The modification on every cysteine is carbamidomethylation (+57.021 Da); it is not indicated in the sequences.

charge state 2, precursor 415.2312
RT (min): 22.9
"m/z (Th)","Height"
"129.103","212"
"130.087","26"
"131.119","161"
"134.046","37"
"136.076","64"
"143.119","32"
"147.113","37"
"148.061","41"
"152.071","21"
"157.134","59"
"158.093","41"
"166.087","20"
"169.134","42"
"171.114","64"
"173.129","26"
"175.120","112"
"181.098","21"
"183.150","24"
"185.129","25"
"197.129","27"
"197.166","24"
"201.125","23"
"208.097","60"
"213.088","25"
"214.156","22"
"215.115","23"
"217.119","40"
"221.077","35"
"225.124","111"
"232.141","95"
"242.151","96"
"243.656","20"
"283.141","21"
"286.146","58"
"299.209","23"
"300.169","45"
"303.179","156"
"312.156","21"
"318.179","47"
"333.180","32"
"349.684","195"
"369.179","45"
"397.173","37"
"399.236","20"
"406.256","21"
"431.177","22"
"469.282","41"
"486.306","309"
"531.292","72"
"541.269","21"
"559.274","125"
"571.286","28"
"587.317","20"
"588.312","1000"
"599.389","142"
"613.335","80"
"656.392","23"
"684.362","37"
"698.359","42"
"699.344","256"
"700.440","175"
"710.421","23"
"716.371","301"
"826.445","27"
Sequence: IQGDLAGR (high)
PTMs: none; Calculated mass: 828.4454 Da; Error: +3.0 ppm; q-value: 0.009; Protein match: Junctional adhesion molecule C (JAM3, Q9BX67); Location: 84-91
Peaks accounted for: 157.134 LA-CO internal, 158.093 y1-NH3, 175.120 y1, 185.129 LA internal, 214.156 a2, 215.115 y2-NH3, 225.124 b2-NH3, 232.141 y2, 242.151 b2, 303.179 y3, 349.684 y7-H2O^2+, 397.173 b4-NH3, 399.236 y4-NH3, 531.292 y5, 571.286 y6-NH3, 588.312 y6, 698.359 y7-H2O, 699.344 y7-NH3, 716.371 y7

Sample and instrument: Source species: Homo sapiens. Recorded for this sample: material: lens fiber cells; extract: urea-insoluble fraction; lens region: inner nucleus. The peptides result from digestion with trypsin. Instrument: Q Exactive, HCD.